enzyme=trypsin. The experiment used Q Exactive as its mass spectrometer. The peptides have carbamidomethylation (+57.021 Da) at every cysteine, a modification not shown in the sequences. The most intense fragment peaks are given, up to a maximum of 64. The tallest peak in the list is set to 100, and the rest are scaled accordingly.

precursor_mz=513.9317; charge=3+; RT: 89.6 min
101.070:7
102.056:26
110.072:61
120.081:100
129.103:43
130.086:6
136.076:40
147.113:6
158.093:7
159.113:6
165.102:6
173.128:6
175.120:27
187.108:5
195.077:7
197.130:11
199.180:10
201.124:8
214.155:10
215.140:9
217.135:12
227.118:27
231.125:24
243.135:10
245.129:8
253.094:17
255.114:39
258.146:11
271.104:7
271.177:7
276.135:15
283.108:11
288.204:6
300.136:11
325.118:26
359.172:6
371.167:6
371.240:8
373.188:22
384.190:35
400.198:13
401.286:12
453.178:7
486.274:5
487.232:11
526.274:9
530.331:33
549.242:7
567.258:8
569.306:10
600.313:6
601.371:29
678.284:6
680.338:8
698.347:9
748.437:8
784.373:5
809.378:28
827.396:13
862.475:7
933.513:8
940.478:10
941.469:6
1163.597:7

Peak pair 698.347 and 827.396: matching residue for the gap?
The peaks are 129.049 apart, matching glutamate (E) with residue mass 129.043.

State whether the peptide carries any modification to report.
Negative.

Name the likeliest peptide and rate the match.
{"NPFQILEEGKHDI": "99%"}

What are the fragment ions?
101.070: immonium Q, 102.056: immonium E, 110.072: immonium H, 120.081: immonium F, 195.077: b(2)-17, 359.172: b(3), 373.188: internal PFQ, 384.190: y(3), 486.274: internal PFQI, 487.232: b(4), 569.306: y(5), 600.313: b(5), 680.338: y(6)-18, 698.347: y(6), 809.378: y(7)-18, 827.396: y(7), 940.478: y(8)

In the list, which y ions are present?
y3, y5, y6, y7 and y8.